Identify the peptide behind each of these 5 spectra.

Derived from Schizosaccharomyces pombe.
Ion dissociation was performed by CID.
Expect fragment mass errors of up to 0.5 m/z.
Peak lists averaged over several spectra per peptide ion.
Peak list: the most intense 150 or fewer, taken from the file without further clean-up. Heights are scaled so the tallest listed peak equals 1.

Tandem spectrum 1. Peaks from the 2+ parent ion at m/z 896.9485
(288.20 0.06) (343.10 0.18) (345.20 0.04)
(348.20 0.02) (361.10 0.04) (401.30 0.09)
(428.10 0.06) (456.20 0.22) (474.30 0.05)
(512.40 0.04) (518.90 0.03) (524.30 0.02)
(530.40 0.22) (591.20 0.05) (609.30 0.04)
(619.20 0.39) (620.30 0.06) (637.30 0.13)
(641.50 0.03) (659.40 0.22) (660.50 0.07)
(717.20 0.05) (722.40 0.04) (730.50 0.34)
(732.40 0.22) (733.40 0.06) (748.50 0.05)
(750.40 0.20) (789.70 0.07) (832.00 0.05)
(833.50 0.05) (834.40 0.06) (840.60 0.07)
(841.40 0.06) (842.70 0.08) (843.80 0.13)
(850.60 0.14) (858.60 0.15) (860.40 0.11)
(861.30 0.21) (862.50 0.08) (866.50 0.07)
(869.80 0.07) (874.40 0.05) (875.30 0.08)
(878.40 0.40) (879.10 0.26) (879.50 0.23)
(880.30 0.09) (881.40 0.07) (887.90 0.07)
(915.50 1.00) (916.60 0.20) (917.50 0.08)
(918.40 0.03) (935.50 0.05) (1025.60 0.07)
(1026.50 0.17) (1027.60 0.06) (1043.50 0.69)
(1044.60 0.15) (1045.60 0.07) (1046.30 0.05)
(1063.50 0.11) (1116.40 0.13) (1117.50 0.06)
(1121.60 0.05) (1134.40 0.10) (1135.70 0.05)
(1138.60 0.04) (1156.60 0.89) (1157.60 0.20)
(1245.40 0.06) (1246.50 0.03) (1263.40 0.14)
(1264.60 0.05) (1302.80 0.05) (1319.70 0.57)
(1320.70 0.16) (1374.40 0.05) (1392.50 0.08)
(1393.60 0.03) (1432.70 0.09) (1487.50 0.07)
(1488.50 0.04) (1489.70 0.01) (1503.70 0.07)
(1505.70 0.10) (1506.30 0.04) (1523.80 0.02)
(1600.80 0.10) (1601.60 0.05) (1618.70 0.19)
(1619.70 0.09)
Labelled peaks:
915.50,y8
1156.60,y10
1043.50,y9
1319.70,y11
878.40,b7
619.20,b5-H2O
730.50,y6
530.40,y4
732.40,b6-H2O
659.40,y5
456.20,b4-H2O
861.30,b7-NH3
1157.60,y10 iso1
750.40,b6
916.60,y8 iso1
1618.70,b14
343.10,b3-H2O
1026.50,y9-NH3
1320.70,y11 iso1
1044.60,y9 iso1
858.60,y7
637.30,b5
860.40,b7-H2O
1063.50,b9
1134.40,b10
1505.70,b13
1600.80,b14-H2O
401.30,y3
1432.70,y12
1619.70,b14 iso1
1392.50,b12
1025.60,y9-H2O
620.30,b5-H2O iso1
288.20,y2
1027.60,y9-NH3 iso1
733.40,b6-H2O iso1
935.50,b8
474.30,b4
1138.60,y10-H2O
722.40,a6
361.10,b3
609.30,a5
512.40,y4-H2O
1393.60,b12 iso1
Top candidate: EC[Carbamidomethyl]ALYLQGQAEELLR - 0.99
Intensity explained: 72%
Taxon: Schizosaccharomyces pombe
Residues the ladder does not order: E1-A3

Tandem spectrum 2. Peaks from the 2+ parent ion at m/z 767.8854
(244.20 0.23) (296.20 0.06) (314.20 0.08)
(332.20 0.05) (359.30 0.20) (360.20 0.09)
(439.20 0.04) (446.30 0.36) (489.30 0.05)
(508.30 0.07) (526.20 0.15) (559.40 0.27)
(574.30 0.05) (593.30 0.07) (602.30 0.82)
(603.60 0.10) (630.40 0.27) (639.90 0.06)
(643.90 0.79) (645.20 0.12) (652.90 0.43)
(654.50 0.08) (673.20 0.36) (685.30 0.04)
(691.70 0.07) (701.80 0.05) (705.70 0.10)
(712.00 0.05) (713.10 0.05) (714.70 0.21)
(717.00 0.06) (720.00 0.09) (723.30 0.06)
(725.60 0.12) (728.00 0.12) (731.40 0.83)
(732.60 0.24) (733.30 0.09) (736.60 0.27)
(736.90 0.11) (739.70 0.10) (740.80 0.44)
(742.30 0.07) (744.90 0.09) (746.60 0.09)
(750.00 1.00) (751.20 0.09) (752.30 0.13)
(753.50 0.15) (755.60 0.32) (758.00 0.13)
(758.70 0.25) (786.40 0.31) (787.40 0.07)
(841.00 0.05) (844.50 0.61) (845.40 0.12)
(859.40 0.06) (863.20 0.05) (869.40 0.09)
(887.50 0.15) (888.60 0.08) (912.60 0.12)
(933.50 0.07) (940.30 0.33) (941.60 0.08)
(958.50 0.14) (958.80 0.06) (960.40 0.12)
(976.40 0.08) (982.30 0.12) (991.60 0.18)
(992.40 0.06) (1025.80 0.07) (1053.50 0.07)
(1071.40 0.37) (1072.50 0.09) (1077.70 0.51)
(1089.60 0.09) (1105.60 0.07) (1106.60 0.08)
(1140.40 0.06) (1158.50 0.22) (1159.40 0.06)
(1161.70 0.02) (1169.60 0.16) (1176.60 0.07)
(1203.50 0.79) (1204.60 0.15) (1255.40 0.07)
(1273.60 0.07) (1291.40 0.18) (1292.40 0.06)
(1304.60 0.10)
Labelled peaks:
731.40,y7
602.30,y11++
1203.50,y11
844.50,y8
652.90,y12++
446.30,y4
786.40,b7-H2O
630.40,y6
559.40,y5
732.60,y7 iso1
244.20,y2
1158.50,b11-H2O
359.30,y3
991.60,y9
1204.60,y11 iso1
526.20,b5-H2O
887.50,b8-H2O
958.50,b9-H2O
845.40,y8 iso1
1304.60,y12
1089.60,b10
314.20,b3-H2O
1106.60,y10
976.40,b9
888.60,b8-H2O iso1
1176.60,b11
1273.60,b12-H2O
992.40,y9 iso1
1159.40,b11-H2O iso1
332.20,b3
Top candidate: ETTPDFLTAISDPK - 0.99
Intensity explained: 44%
Taxon: Schizosaccharomyces pombe
Residues the ladder does not order: E1-T2, P13-K14

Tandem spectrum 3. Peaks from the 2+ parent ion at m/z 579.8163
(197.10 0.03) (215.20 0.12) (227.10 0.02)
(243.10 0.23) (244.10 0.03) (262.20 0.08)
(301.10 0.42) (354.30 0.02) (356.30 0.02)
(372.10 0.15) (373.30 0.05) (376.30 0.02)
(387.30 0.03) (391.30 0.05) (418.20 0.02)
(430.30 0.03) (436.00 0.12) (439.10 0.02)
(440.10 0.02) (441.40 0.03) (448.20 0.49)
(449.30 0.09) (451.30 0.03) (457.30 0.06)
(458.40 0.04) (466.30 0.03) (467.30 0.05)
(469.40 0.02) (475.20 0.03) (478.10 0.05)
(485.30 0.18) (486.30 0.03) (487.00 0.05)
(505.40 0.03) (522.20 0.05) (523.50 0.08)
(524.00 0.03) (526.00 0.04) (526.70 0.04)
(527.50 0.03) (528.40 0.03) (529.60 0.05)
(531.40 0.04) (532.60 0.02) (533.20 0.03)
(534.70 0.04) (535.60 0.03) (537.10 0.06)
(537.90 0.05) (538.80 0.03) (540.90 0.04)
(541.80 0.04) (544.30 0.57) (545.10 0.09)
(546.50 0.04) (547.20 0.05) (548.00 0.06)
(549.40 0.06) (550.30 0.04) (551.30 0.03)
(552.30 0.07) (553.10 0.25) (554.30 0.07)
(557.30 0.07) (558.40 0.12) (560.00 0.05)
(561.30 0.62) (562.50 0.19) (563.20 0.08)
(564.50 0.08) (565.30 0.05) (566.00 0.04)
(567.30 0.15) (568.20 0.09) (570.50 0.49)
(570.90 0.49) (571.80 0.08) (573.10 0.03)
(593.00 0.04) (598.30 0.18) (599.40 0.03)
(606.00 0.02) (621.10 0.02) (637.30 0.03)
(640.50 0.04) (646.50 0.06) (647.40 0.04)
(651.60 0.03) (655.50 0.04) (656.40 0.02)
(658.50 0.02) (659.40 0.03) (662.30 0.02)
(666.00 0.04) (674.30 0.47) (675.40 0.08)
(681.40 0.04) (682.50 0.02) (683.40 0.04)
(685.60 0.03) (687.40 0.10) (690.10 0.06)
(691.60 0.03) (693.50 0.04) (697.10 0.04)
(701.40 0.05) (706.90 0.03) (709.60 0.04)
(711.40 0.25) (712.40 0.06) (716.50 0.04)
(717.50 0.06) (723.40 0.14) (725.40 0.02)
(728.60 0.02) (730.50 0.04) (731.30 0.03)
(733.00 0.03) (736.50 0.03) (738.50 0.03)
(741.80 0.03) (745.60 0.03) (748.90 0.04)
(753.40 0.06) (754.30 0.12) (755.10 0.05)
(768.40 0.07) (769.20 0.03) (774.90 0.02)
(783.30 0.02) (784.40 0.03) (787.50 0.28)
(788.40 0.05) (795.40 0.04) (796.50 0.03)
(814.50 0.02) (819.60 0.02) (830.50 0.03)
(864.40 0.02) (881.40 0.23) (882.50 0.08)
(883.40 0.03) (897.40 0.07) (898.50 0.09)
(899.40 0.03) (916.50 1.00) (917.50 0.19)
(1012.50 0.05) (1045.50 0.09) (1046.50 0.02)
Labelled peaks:
916.50,y8
561.30,y5
448.20,y4
570.50,parent-H2O++
674.30,y6
787.50,y7
711.40,b6
243.10,b2
917.50,y8 iso1
485.30,b4
598.30,b5
372.10,b3
215.20,a2
1045.50,y9
898.50,y8-H2O
449.30,y4 iso1
523.50,y9++
262.20,y2
675.40,y6 iso1
768.40,b7
897.40,b8
712.40,b6 iso1
457.30,a4
788.40,y7 iso1
373.30,b3 iso1
467.30,b4-H2O
1012.50,b9
599.40,b5 iso1
486.30,b4 iso1
1046.50,y9 iso1
Top candidate: IEEIIIGEDK - 0.99
Intensity explained: 45%
Taxon: Schizosaccharomyces pombe
Residues the ladder does not order: none

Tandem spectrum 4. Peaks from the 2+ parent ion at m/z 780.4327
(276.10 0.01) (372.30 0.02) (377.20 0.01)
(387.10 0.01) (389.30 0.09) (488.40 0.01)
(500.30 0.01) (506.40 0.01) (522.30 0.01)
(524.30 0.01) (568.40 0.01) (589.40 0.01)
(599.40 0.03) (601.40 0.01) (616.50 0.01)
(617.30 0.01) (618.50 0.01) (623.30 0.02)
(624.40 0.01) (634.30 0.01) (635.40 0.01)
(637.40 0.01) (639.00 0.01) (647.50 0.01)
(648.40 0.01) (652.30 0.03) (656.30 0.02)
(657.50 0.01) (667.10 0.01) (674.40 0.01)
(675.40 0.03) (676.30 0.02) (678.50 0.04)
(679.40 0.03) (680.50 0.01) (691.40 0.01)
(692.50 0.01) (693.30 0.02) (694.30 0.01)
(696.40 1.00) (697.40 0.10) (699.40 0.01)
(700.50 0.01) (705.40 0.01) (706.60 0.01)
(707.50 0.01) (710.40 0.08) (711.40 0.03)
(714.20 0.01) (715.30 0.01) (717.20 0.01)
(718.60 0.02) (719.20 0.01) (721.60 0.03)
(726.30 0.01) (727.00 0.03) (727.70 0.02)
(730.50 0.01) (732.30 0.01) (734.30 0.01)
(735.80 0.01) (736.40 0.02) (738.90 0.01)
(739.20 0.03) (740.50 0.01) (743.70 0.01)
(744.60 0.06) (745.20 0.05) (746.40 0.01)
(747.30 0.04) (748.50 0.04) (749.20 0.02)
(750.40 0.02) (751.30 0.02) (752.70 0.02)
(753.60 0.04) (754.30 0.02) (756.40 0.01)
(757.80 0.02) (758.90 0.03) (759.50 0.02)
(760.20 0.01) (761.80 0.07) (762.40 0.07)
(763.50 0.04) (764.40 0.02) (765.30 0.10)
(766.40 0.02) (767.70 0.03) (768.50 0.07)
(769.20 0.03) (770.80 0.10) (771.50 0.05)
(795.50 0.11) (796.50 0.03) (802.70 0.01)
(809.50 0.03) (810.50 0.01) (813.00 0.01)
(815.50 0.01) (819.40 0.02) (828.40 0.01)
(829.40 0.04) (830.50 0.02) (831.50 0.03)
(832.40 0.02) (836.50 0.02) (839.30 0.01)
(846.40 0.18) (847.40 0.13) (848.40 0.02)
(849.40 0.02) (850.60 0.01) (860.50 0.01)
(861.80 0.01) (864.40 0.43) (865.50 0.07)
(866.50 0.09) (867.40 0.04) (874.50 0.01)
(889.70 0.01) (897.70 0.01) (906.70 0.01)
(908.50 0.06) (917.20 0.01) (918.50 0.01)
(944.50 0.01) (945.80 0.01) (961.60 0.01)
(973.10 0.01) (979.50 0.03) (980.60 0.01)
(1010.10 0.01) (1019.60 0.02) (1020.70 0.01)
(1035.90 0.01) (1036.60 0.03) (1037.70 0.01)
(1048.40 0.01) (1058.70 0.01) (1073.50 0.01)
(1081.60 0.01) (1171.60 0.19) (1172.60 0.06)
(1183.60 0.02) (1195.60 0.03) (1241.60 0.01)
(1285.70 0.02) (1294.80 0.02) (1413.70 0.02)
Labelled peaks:
696.40,y6
864.40,b7
1171.60,b10
846.40,b7-H2O
795.50,y7
765.30,b6
697.40,y6 iso1
389.30,y3
865.50,b7 iso1
908.50,y8
1172.60,b10 iso1
771.50,parent-H2O++
747.30,b6-H2O
599.40,y5
1036.60,y9
796.50,y7 iso1
652.30,b5
766.40,b6 iso1
1183.60,y10
1285.70,b11
1037.70,y9 iso1
Top candidate: FTQFQIVPPINQK - 0.99
Intensity explained: 51%
Taxon: Schizosaccharomyces pombe
Residues the ladder does not order: F1-Q3, P9-I10, Q12-K13

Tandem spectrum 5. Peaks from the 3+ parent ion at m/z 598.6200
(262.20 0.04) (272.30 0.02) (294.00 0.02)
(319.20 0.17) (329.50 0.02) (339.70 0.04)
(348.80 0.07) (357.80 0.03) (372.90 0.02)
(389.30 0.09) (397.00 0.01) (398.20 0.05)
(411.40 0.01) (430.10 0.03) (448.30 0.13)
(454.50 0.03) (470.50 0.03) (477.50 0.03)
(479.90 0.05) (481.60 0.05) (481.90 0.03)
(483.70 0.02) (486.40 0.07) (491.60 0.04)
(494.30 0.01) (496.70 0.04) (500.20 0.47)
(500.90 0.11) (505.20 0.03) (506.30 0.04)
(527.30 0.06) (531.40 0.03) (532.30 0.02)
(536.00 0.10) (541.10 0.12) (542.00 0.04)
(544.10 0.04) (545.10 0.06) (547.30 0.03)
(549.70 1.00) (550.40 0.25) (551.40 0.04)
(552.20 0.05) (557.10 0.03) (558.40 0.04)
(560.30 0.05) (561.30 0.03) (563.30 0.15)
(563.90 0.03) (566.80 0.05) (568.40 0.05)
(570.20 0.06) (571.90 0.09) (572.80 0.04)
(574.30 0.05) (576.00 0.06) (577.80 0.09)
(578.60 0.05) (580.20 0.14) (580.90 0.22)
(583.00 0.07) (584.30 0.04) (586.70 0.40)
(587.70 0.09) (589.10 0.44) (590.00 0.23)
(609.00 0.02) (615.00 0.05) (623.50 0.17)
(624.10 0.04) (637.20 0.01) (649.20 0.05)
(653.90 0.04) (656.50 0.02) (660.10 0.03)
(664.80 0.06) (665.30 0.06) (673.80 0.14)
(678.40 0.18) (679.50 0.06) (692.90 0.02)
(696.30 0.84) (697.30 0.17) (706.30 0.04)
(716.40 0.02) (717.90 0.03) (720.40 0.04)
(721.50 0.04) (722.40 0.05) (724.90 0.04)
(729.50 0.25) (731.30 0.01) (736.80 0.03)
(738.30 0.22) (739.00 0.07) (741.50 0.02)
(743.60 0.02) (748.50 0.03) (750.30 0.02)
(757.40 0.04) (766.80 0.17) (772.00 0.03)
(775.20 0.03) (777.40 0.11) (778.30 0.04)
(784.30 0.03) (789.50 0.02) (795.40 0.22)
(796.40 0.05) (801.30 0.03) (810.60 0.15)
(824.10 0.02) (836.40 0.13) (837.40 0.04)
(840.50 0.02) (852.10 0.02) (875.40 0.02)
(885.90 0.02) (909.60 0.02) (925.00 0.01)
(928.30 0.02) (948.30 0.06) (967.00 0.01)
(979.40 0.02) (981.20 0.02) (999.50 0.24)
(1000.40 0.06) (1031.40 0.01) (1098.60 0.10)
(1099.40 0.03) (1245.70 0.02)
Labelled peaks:
549.70,b9++
696.30,y6
500.20,b8++
729.50,b12-H2O++
999.50,b8
795.40,y7
738.30,b12++
678.40,y6-H2O
623.50,b10++
697.30,y6 iso1
766.80,b13++
319.20,y3
810.60,b14++
673.80,b11++
836.40,b7
448.30,y4
777.40,y7-H2O
1098.60,b9
389.30,y7-H2O++
1000.40,b8 iso1
679.50,y6-H2O iso1
398.20,y7++
722.40,b6
796.40,y7 iso1
778.30,y7-H2O iso1
837.40,b7 iso1
262.20,y2
1099.40,b9 iso1
Top candidate: HQVDLENYVFTEGSR - 0.99
Intensity explained: 50%
Taxon: Schizosaccharomyces pombe
Residues the ladder does not order: H1-E6